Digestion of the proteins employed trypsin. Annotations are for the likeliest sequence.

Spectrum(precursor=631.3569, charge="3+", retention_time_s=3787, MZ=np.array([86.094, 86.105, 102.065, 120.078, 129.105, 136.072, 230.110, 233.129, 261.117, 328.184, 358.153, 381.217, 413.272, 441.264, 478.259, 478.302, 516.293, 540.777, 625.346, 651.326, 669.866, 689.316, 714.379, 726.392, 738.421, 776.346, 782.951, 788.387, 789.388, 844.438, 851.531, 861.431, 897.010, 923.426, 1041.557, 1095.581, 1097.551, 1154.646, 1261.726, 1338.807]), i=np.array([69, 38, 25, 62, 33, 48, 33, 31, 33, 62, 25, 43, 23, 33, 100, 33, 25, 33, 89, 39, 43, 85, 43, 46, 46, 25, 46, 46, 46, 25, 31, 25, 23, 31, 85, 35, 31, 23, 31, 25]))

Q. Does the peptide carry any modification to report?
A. No, there is none to report.

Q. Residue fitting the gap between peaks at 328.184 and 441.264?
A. Gap: 113.080 | Match: leucine or isoleucine (L/I) | Residue mass: 113.084

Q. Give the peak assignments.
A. 478.259: y4 | 625.346: y5 | 1041.557: b9 | 86.094: immonium L/I | 328.184: b3 | 120.078: immonium F | 726.392: y12(2+) | 738.421: y6 | 782.951: y13(2+) | 669.866: y11(2+) | 381.217: y3 | 1095.581: y9 | 441.264: b4 | 1154.646: b10 | 897.010: y15(2+)

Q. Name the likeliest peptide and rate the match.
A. VDILLDKDEIIFPYAK
Estimated probability: 0.99

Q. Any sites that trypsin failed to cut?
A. 1; cleavage was missed after K7.

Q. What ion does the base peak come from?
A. The identity of the m/z 478.259 peak is y4: the last 4 residues (PYAK), charge 1+.

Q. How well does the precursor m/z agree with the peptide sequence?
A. Since the calculated m/z is 631.3520, the error works out to +7.7 ppm.